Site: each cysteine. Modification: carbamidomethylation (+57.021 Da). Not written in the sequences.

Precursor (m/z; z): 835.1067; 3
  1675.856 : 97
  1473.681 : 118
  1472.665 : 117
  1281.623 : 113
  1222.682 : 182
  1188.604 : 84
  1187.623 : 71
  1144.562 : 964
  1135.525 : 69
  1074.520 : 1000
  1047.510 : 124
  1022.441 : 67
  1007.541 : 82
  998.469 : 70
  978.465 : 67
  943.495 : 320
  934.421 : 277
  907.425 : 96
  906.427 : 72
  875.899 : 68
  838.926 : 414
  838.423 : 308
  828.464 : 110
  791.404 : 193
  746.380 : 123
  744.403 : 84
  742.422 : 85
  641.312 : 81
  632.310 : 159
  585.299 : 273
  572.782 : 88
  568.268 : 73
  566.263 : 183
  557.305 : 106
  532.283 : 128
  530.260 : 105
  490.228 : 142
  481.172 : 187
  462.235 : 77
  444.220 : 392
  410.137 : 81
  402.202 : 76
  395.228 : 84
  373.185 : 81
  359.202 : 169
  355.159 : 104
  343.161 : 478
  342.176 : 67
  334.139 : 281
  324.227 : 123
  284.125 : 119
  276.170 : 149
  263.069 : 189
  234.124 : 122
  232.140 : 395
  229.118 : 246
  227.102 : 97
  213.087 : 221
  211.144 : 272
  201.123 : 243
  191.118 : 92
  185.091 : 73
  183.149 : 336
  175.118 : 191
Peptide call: DLNFKPIPSPIHPIGYEPEPSR (99%)
Mods: none; Chemical formula: C116H175N29O33; Monoisotopic mass: 2502.2907 Da; Intensity explained: 56%; Cleavages seen: 13 of 21; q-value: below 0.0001; Source protein: Glutathione import ATP-binding protein GsiA (SPO2813, Q5LPN5); Precursor neutral mass: 2502.298 Da; Residues the ladder does not order: D1-L2, P6-I7, P8-S9, P10-I11, G15-E17, P18-E19, P20-S21
Ion assignments: 175.118 (y1); 359.202 (y3); 585.299 (y5); 934.421 (y8); 1047.510 (y9); 1144.562 (y10); 572.782 (y10²⁺); 1281.623 (y11); 641.312 (y11²⁺); 746.380 (y13²⁺); 1675.856 (y15); 838.423 (y15²⁺); 943.495 (y17²⁺); 1007.541 (y18²⁺); 229.118 (b2); 343.161 (b3); 490.228 (b4); 828.464 (b7); 1222.682 (b11); 342.176 (y3-NH3); 568.268 (y5-NH3); 632.310 (y11-H2O²⁺); 201.123 (a2); 462.235 (a4); 183.149 (internal-PI-CO); 185.091 (internal-PS); 211.144 (internal-PI); 227.102 (internal-EP); 276.170 (internal-FK); 395.228 (internal-PIPS); 532.283 (internal-PSPIH); 838.926 (y15²⁺ 13C)

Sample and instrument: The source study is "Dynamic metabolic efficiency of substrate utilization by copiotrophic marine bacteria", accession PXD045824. The study's record names Alteromonas macleodii and Ruegeria pomeroyi DSS-3. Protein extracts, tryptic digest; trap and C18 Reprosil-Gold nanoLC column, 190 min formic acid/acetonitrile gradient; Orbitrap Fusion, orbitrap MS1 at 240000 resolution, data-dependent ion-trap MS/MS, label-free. Sample conditions: strain: DSS-3; material: cells; medium: acetate. The peptides come from proteins digested with trypsin. What were the spectra measured on? Orbitrap Fusion.